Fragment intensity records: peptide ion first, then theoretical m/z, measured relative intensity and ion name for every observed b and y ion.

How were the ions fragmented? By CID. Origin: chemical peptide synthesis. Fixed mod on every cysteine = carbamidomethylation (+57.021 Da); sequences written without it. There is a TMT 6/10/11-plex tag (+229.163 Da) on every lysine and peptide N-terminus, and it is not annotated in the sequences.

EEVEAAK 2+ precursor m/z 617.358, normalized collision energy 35
mz[359.213] = 579 b1
mz[373.734] = 20 y5 2+
mz[376.276] = 809 y1
mz[438.255] = 50 y6 2+
mz[447.313] = 350 y2
mz[488.255] = 849 b2
mz[518.350] = 929 y3
mz[587.324] = 739 b3
mz[647.393] = 579 y4
mz[716.366] = 999 b4
mz[746.461] = 599 y5
mz[787.404] = 350 b5
mz[858.441] = 270 b6
mz[875.504] = 669 y6

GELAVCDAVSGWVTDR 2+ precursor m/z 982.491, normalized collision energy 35
mz[391.194] = 29 y3
mz[416.234] = 411 b2
mz[460.235] = 29 y8 2+
mz[490.262] = 118 y4
mz[529.318] = 441 b3
mz[600.355] = 676 b4
mz[633.283] = 59 y11 2+
mz[676.341] = 118 y5
mz[682.817] = 59 y12 2+
mz[699.424] = 500 b5
mz[718.335] = 29 y13 2+
mz[733.363] = 206 y6
mz[774.877] = 118 y14 2+
mz[820.395] = 294 y7
mz[839.399] = 59 y15 2+
mz[859.455] = 206 b6
mz[919.463] = 382 y8
mz[990.500] = 999 y9
mz[1045.519] = 294 b8
mz[1105.527] = 206 y10
mz[1144.587] = 353 b9
mz[1231.619] = 147 b10
mz[1265.558] = 411 y11
mz[1288.641] = 147 b11
mz[1364.626] = 294 y12
mz[1435.663] = 264 y13
mz[1474.720] = 118 b12
mz[1548.748] = 147 y14
mz[1573.788] = 88 b13
mz[1677.790] = 59 y15
mz[1789.863] = 353 b15

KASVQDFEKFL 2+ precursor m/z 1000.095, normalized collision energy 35
mz[486.816] = 50 b5 2+
mz[514.287] = 30 y6 2+
mz[544.329] = 190 b6 2+
mz[587.428] = 260 b1
mz[627.850] = 20 y8 2+
mz[636.428] = 260 y3
mz[658.465] = 120 b2
mz[682.385] = 40 b8 2+
mz[706.885] = 10 y10 2+
mz[745.497] = 140 b3
mz[765.471] = 60 y4
mz[844.566] = 90 b4
mz[861.014] = 969 b9 2+
mz[912.539] = 999 y5
mz[934.548] = 809 b10 2+
mz[972.624] = 150 b5
mz[1027.566] = 60 y6
mz[1087.651] = 949 b6
mz[1155.625] = 120 y7
mz[1234.720] = 110 b7
mz[1254.693] = 80 y8
mz[1341.725] = 160 y9
mz[1363.762] = 200 b8
mz[1412.762] = 240 y10
mz[1721.020] = 10 b9

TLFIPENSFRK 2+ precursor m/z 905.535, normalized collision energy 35
mz[331.218] = 90 b1
mz[376.276] = 80 y1
mz[440.764] = 10 y5 2+
mz[444.302] = 200 b2
mz[532.377] = 20 y2
mz[553.811] = 50 y7 2+
mz[591.370] = 679 b3
mz[610.353] = 20 y8 2+
mz[679.445] = 20 y3
mz[683.888] = 10 y9 2+
mz[704.454] = 579 b4
mz[717.901] = 70 b10 2+
mz[740.430] = 40 y10 2+
mz[766.477] = 30 y4
mz[880.520] = 160 y5
mz[930.550] = 80 b6
mz[1009.563] = 30 y6
mz[1044.593] = 20 b7
mz[1106.616] = 999 y7
mz[1131.625] = 10 b8
mz[1219.700] = 180 y8
mz[1366.768] = 150 y9
mz[1434.794] = 60 b10
mz[1479.852] = 80 y10

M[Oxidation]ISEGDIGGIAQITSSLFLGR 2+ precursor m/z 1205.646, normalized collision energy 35
mz[878.413] = 666 b6
mz[880.489] = 666 y8
mz[1419.795] = 666 y14
mz[1532.880] = 999 y15

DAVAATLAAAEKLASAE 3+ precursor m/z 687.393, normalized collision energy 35
mz[306.130] = 30 y3
mz[377.167] = 20 y4
mz[490.251] = 20 y5
mz[524.298] = 539 y8 2+
mz[586.340] = 999 b4
mz[758.425] = 10 b6
mz[785.964] = 200 b12 2+
mz[842.506] = 230 b13 2+
mz[878.024] = 460 b14 2+
mz[921.540] = 110 b15 2+

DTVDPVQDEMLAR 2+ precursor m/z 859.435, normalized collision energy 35
mz[345.197] = 70 b1
mz[359.240] = 10 y3
mz[446.245] = 60 b2
mz[490.281] = 60 y4
mz[545.313] = 60 b3
mz[619.323] = 210 y5
mz[660.340] = 959 b4
mz[734.350] = 20 y6
mz[757.393] = 20 b5
mz[984.520] = 30 b7
mz[1058.530] = 999 y9
mz[1099.547] = 140 b8
mz[1173.557] = 70 y10
mz[1228.589] = 40 b9
mz[1272.625] = 30 y11
mz[1359.630] = 20 b10
mz[1373.673] = 60 y12
mz[1472.714] = 10 b11
mz[1543.751] = 30 b12

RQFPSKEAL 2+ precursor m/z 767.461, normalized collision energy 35
mz[345.223] = 30 y4 2+
mz[386.271] = 150 b1
mz[514.330] = 60 b2
mz[574.829] = 30 y8 2+
mz[601.874] = 230 b6 2+
mz[661.398] = 150 b3
mz[666.395] = 999 b7 2+
mz[689.440] = 370 y4
mz[701.914] = 689 b8 2+
mz[758.451] = 969 b4
mz[776.472] = 40 y5
mz[845.483] = 20 b5
mz[873.524] = 280 y6
mz[1020.593] = 120 y7
mz[1148.651] = 150 y8

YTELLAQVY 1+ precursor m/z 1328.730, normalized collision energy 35
mz[393.234] = 10 b1
mz[494.281] = 20 b2
mz[623.324] = 180 b3
mz[736.408] = 290 b4
mz[849.492] = 470 b5
mz[920.529] = 490 b6
mz[1048.588] = 919 b7
mz[1147.656] = 999 b8

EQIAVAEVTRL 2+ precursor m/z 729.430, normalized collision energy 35
mz[359.213] = 70 b1
mz[389.251] = 10 y3
mz[487.271] = 120 b2
mz[488.319] = 130 y4
mz[550.327] = 30 y10 2+
mz[600.355] = 110 b3
mz[617.362] = 30 y5
mz[663.883] = 999 b10 2+
mz[671.393] = 200 b4
mz[688.399] = 80 y6
mz[770.461] = 160 b5
mz[787.467] = 70 y7
mz[841.498] = 110 b6
mz[858.504] = 170 y8
mz[970.541] = 250 b7
mz[971.588] = 100 y9
mz[1069.609] = 50 b8
mz[1099.647] = 130 y10
mz[1170.657] = 30 b9